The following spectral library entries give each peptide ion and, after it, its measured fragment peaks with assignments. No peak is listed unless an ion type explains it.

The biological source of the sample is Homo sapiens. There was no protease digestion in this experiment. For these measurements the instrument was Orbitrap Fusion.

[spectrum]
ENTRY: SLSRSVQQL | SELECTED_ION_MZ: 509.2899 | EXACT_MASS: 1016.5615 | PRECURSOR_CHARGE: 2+
84.044:76 [imm(Q-17)];
86.097:197 [imm(L/I)];
101.071:61 [imm(Q)];
132.102:72 [y1];
173.129:190 [a2];
201.124:51 [b2];
242.150:52 [y2-18];
243.134:53 [y2-17];
260.161:47 [y2];
443.742:158 [b8^2];
444.253:30 [b4];
500.282:52 [prec-18^2];
531.292:37 [b5];
602.366:81 [a6];
630.361:121 [b6];
730.422:46 [y6];
758.418:379 [b7];
800.430:63 [y7-17];
817.456:142 [y7];
868.468:56 [b8-18];
886.477:88 [b8];
1017.572:1000 [prec]
Estimated probability: 0.99

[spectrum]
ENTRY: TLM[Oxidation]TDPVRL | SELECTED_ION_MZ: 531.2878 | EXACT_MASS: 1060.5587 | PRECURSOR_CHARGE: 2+
86.097:388 [imm(L/I)];
132.102:84 [y1];
187.145:620 [a2];
215.140:168 [b2];
362.176:51 [b3];
484.327:921 [y4];
578.255:64 [b5];
599.355:180 [y5];
700.403:485 [y6];
783.442:273 [y7-64];
829.426:70 [y7-18];
847.438:1000 [y7]
Estimated probability: 0.99

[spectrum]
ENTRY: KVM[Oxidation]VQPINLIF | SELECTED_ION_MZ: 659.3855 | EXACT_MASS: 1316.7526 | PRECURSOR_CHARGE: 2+
101.071:40 [imm(Q)];
120.080:39 [imm(F)];
279.170:66 [y2];
325.187:74 [int(VQP)];
350.196:36 [b6^2];
602.333:229 [b5];
716.435:47 [y6];
812.470:52 [b7];
909.488:38 [b8-17];
926.512:207 [b8];
1039.597:1000 [b9];
1152.689:754 [b10];
1317.764:143 [prec]
Estimated probability: 0.99

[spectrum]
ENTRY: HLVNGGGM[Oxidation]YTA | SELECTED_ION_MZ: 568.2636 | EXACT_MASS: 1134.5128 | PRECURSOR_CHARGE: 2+
86.097:53 [imm(L/I)];
110.072:205 [imm(H)];
136.077:274 [imm(Y)];
191.104:203 [y2];
223.157:188 [a2];
237.125:43 [int(YT-28)];
251.152:214 [b2];
265.121:54 [int(YT)];
332.211:77 [b3-18];
350.221:62 [b3];
464.266:43 [b4];
635.331:296 [b7];
782.369:455 [b8];
945.433:420 [b9];
1018.484:111 [a10];
1028.469:157 [b10-18];
1046.480:1000 [b10];
1135.524:545 [prec]
Estimated probability: 0.99

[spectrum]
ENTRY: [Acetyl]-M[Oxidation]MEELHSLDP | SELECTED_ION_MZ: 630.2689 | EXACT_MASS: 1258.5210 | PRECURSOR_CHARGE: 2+
110.071:56 [imm(H)];
116.070:310 [y1];
162.058:18 [a1];
190.053:188 [b1];
213.087:20 [y2-18];
225.099:24 [int(HS)];
231.098:159 [y2];
233.095:18 [int(ME-28)];
251.151:18 [int(LH)];
261.091:49 [int(ME)];
321.094:25 [b2];
390.134:44 [int(MEE)];
453.210:63 [int(HSLD)];
515.181:16 [b4-64];
579.179:23 [b4];
681.354:17 [y6];
810.402:17 [y7];
829.323:25 [b6];
898.347:33 [b7-18];
939.437:27 [y8];
1011.427:105 [b8-18];
1029.438:259 [b8];
1070.482:198 [y9];
1080.466:51 [b9-64];
1144.464:1000 [b9]
Estimated probability: 0.95